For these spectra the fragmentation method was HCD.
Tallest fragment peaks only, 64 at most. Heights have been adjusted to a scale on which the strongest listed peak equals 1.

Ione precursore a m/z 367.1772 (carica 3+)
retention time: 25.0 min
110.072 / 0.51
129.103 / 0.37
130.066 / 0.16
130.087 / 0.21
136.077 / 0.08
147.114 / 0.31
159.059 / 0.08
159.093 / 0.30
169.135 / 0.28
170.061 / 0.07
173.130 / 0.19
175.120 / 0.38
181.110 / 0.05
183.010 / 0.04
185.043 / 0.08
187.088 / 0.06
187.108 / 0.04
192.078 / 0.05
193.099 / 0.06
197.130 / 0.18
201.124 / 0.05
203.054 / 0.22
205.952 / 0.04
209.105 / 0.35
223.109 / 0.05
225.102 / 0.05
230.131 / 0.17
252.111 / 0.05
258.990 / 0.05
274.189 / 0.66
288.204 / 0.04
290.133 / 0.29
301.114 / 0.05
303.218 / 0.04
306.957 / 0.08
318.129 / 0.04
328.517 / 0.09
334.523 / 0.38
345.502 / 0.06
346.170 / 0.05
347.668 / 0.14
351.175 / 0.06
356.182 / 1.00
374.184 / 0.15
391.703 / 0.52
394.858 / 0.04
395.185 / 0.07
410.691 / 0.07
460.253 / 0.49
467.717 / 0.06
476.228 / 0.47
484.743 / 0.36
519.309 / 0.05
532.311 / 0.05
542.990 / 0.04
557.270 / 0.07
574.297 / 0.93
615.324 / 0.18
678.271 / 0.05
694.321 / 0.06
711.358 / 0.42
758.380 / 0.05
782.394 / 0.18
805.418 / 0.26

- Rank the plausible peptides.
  {"MWAHNGEVR": "99%"}

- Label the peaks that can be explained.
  [(110.072, "imm. H"), (159.093, "imm. W"), (175.120, "y1+"), (181.110, "internal AH-CO"), (209.105, "internal AH"), (252.111, "internal HN"), (274.189, "y2+"), (290.133, "a2+"), (301.114, "internal NGE"), (318.129, "b2+"), (347.668, "y6-NH3++"), (356.182, "y6++"), (391.703, "y7++"), (395.185, "internal WAH"), (460.253, "y4+"), (476.228, "y8-NH3++"), (484.743, "y8++"), (557.270, "y5-NH3+"), (574.297, "y5+"), (711.358, "y6+"), (782.394, "y7+")]

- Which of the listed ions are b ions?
  b2.

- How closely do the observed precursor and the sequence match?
  m/z (calc) = 367.1749; error = +6.2 ppm.